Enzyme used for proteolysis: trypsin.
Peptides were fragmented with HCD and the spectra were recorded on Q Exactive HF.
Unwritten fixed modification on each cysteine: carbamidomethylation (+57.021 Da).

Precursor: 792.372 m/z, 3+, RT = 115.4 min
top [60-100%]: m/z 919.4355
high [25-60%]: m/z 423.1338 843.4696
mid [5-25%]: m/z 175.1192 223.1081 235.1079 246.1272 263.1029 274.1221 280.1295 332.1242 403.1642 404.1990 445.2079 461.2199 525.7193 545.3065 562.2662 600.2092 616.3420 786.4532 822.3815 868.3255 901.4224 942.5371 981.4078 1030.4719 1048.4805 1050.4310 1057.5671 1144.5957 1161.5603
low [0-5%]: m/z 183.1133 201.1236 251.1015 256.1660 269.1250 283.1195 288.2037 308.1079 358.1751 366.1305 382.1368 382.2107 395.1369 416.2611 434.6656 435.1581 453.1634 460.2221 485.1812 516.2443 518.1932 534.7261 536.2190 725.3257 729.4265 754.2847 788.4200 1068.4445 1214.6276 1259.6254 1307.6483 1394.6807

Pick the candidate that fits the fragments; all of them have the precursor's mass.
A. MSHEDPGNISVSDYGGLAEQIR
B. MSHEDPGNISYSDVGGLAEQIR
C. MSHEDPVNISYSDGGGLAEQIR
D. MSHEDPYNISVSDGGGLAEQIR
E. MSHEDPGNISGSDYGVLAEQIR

B

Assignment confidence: 99%
Marked peaks:
ion	m/z
y1	175.1192
int(PGN)	269.1250
y2	288.2037
int(YSD)	366.1305
int(HED)	382.1368
int(PGNI)	382.2107
y3	416.2611
b8²⁺	434.6656
int(SYSD)	453.1634
b4	485.1812
b10-H2O²⁺	525.7193
b10²⁺	534.7261
y4	545.3065
b5	600.2092
y5	616.3420
y6	729.4265
b7	754.2847
y7	786.4532
y8	843.4696
b8	868.3255
y9	942.5371
b9	981.4078
b10-H2O	1050.4310
y10	1057.5671
b10	1068.4445
y11	1144.5957
y12	1307.6483
y13	1394.6807